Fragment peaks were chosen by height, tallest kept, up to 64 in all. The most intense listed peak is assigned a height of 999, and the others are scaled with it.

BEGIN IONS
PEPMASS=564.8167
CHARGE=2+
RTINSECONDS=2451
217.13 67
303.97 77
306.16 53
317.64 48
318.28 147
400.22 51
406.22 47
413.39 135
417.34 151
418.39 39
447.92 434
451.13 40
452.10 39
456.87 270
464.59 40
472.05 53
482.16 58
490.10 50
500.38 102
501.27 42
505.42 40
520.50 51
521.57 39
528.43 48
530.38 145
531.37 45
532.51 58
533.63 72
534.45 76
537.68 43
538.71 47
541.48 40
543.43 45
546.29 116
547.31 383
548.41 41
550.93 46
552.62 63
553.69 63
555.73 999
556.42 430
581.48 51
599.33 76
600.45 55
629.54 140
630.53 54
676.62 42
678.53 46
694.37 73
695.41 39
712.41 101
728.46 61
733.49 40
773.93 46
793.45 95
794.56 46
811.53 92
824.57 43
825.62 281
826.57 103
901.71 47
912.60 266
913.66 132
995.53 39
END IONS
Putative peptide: TDSPVVLVGNK (confidence 50%) or TDSPVVIVGNK (confidence 50%)
Peak assignments, taking the likeliest candidate: b2 = 217.13 | y3 = 318.28 | y8^2+ = 413.39 | y4 = 417.34 | y4 13C = 418.39 | y9-H2O^2+ = 447.92 | y9^2+ = 456.87 | b5 = 500.38 | b5 13C = 501.27 | y5 = 530.38 | y5 13C = 531.37 | parent-H2O^2+ = 555.73 | b6 = 599.33 | y6 = 629.54 | y6 13C = 630.53 | b7-H2O = 694.37 | b7-H2O 13C = 695.41 | b7 = 712.41 | y7 = 728.46 | b8-H2O = 793.45 | b8-H2O 13C = 794.56 | b8 = 811.53 | y8 = 825.62 | y8 13C = 826.57 | y9 = 912.60 | y9 13C = 913.66

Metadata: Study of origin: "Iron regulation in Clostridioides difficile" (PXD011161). Species: Clostridioides difficile 050-P50-2011. The sample: material: cells (cytoplasmic proteome); genotype: wild type; treatment: high iron; dose: 15 µM iron; time: exponential growth phase; medium: Clostridium difficile minimal medium (CDMM). The enzyme used for digestion was trypsin. Spectra were recorded on LTQ Orbitrap Elite using CID fragmentation. MS2 resolution: low (0.5 m/z tolerance).